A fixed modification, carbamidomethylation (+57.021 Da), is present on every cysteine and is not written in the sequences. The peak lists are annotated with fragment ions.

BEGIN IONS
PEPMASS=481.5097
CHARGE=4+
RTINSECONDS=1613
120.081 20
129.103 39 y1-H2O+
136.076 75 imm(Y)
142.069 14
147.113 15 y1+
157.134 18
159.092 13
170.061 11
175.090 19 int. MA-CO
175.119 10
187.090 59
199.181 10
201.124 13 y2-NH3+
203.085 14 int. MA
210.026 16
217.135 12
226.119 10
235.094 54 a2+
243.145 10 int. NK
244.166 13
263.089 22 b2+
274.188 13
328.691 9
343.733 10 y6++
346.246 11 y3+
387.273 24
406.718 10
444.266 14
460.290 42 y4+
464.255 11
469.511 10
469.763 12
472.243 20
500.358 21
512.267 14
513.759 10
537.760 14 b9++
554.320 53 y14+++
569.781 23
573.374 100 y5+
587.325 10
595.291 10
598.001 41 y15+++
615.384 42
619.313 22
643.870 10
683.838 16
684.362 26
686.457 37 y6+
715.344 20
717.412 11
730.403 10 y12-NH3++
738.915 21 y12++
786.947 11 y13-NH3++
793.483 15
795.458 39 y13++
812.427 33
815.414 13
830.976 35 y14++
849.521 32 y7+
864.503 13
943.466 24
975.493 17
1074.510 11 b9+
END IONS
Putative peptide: MMALDREVQYLLNKAK [99%]
Modified residues: none
Chemical formula: C84H143N23O24S2
Theoretical neutral mass: 1922.0118 Da
Intensity explained: 52%
Bond coverage: 10 of 15
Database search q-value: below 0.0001
Precursor neutral mass: 1922.010 Da
Stretches of unproven order: D5-Q9, K14-A15

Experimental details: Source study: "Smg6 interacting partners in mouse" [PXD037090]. The analysed material came from Mus musculus. The sample: material: chromatoid body from testis; genotype: control (Smg6 floxed, Ngn3-Cre negative); extract: DDX4 immunoprecipitation (chromatoid body isolation). The enzyme used for digestion was trypsin. Data were collected with HCD fragmentation on LTQ Orbitrap Elite.